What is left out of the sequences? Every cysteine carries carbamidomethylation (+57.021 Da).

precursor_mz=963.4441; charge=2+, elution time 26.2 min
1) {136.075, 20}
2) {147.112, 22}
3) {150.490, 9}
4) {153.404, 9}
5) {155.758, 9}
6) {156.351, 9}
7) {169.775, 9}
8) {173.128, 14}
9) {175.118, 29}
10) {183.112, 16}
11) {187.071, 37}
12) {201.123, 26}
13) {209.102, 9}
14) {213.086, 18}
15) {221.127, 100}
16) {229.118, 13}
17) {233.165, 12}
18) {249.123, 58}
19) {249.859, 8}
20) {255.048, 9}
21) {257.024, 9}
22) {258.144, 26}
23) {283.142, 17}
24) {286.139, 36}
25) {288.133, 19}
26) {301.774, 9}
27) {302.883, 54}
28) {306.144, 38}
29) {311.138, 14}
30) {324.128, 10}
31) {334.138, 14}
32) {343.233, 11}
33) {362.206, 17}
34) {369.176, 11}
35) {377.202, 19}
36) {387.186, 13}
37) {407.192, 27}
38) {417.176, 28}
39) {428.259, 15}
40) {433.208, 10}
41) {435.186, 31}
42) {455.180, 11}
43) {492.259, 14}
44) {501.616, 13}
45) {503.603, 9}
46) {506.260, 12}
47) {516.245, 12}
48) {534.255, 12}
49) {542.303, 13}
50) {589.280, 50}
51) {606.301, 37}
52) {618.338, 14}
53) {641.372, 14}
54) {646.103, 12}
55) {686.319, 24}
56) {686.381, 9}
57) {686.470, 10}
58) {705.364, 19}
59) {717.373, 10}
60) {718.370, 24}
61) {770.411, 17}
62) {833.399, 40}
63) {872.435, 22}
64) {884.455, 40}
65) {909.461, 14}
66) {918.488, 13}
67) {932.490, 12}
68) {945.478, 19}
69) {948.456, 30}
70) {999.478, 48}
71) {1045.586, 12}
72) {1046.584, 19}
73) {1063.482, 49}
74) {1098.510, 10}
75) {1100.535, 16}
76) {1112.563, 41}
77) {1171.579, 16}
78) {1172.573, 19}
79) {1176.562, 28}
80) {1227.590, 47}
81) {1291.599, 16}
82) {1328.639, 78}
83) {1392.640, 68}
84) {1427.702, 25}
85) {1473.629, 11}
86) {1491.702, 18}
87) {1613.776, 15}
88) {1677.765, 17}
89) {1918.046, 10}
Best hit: TFGEVTDLDNEVNGM(ox)LR
Confidence: 0.99
Could also be: none
Mods: oxidation on M15
Matched intensity: 58%
Bond coverage: 12 of 16
Source protein: Laminin subunit gamma-1 (Lamc1, P02468)
Protein positions: 1448-1464
Species: Mus musculus
Residues the ladder does not order: T1-F2, N10-E11, G14-L16
Labelled peaks: 175.118 y1; 492.259 y4; 606.301 y5; 705.364 y6; 948.456 y8; 1063.482 y9; 1176.562 y10; 1291.599 y11; 1392.640 y12; 1491.702 y13; 1677.765 y15; 249.123 b2; 306.144 b3; 435.186 b4; 534.255 b5; 428.259 y4-CH4SO; 542.303 y5-CH4SO; 589.280 y5-NH3; 641.372 y6-CH4SO; 770.411 y7-CH4SO; 884.455 y8-CH4SO; 999.478 y9-CH4SO; 1112.563 y10-CH4SO; 1227.590 y11-CH4SO; 1328.639 y12-CH4SO; 1427.702 y13-CH4SO; 1613.776 y15-CH4SO; 288.133 b3-H2O; 417.176 b4-H2O; 516.245 b5-H2O; 221.127 a2; 407.192 a4; 506.260 a5; 286.139 internal-GEV; 334.138 internal-FGE; 387.186 internal-GEVT; 433.208 internal-FGEV

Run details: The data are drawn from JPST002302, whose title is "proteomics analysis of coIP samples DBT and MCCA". The sample was prepared from Mus musculus. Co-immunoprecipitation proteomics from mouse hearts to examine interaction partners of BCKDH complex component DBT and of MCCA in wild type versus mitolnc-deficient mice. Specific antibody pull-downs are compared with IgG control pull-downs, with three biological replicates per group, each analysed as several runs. The protein sample was treated with trypsin for digestion. Data were collected with HCD fragmentation on Q Exactive.